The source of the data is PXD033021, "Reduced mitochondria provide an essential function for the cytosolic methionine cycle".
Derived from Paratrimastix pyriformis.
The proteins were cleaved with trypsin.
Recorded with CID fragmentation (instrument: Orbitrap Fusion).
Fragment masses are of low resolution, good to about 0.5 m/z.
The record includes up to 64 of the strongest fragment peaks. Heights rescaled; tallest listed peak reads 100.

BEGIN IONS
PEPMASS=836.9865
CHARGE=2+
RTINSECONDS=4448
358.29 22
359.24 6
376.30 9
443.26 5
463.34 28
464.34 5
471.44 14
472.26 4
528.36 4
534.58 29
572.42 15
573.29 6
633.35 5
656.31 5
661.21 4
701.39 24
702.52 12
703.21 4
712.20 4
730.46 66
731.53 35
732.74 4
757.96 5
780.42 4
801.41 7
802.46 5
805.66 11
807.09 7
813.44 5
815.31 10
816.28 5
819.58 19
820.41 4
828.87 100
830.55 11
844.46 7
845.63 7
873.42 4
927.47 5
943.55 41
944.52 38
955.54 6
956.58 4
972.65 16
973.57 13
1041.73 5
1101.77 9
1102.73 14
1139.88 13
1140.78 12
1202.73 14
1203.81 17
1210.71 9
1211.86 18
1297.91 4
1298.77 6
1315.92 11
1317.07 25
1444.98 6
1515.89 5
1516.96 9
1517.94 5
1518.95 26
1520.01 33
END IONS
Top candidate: (tmt)-QLTEQNPVASK(tmt) (99%)
Mods: a TMT 6/10/11-plex tag on the N-terminus and a TMT 6/10/11-plex tag on K11
Precursor mass error: +1.4 ppm
Intensity explained: 56%
Backbone bonds with an ion: 10 of 10
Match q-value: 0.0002
Organism: Paratrimastix pyriformis
Neutral mass: 1671.958 Da
Order taken from the database: none
Peak identities:
* 376.30 = y1 +K(tmt)
* 463.34 = y2 +S
* 534.58 = y3 +A
* 633.35 = y4 +V
* 730.46 = y5 +P
* 844.46 = y6 +N
* 972.65 = y7 +Q
* 1101.77 = y8 +E
* 1202.73 = y9 +T
* 1315.92 = y10 +L
* 358.29 = b1 +(tmt)-Q
* 471.44 = b2 +L
* 572.42 = b3 +T
* 701.39 = b4 +E
* 943.55 = b6 +QN
* 1210.71 = b9 +PVA
* 955.54 = y7-NH3
* 1298.77 = y10-NH3
* 443.26 = a2
* 828.87 = p-NH3(2+)
* 464.34 = y2 M+1
* 472.26 = b2 M+1
* 573.29 = b3 M+1
* 702.52 = b4 M+1
* 731.53 = y5 M+1
* 956.58 = y7-NH3 M+1